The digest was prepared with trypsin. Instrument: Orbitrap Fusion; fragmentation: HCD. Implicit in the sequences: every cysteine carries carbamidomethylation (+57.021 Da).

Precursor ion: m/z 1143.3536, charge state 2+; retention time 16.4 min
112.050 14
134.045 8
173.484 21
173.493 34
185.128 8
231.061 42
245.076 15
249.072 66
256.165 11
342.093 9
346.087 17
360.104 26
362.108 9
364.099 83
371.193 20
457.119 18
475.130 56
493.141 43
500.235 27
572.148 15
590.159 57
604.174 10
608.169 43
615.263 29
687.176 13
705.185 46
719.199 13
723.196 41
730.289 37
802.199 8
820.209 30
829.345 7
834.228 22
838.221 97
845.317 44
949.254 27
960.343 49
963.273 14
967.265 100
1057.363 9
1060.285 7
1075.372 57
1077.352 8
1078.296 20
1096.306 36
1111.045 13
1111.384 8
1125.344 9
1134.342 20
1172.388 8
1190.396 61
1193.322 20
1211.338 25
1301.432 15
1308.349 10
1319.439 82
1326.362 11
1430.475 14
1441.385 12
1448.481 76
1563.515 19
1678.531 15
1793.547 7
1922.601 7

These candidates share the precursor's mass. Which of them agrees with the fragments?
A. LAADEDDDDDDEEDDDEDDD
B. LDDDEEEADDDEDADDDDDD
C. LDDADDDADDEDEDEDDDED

Option: A; peptide: LAADEDDDDDDEEDDDEDDD. b and y ion matches: 28 for A, 4 for B and 7 for C.

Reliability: confident, 99%
Fragment ions: 134.045 [y_1], 249.072 [y_2], 364.099 [y_3], 493.141 [y_4], 608.169 [y_5], 723.196 [y_6], 838.221 [y_7], 967.265 [y_8], 1096.306 [y_9], 1211.338 [y_10], 1326.362 [y_11], 1441.385 [y_12], 185.128 [b_2], 256.165 [b_3], 371.193 [b_4], 500.235 [b_5], 615.263 [b_6], 730.289 [b_7], 845.317 [b_8], 960.343 [b_9], 1075.372 [b_10], 1190.396 [b_11], 1319.439 [b_12], 1448.481 [b_13], 1563.515 [b_14], 1678.531 [b_15], 1793.547 [b_16], 1922.601 [b_17], 231.061 [y_2-H2O], 346.087 [y_3-H2O], 475.130 [y_4-H2O], 590.159 [y_5-H2O], 705.185 [y_6-H2O], 820.209 [y_7-H2O], 949.254 [y_8-H2O], 1078.296 [y_9-H2O], 1193.322 [y_10-H2O], 1308.349 [y_11-H2O], 1057.363 [b_10-H2O], 1172.388 [b_11-H2O], 1301.432 [b_12-H2O], 1430.475 [b_13-H2O], 1134.342 [parent-H2O++], 245.076 [DE internal], 342.093 [DED-H2O internal], 360.104 [DED internal]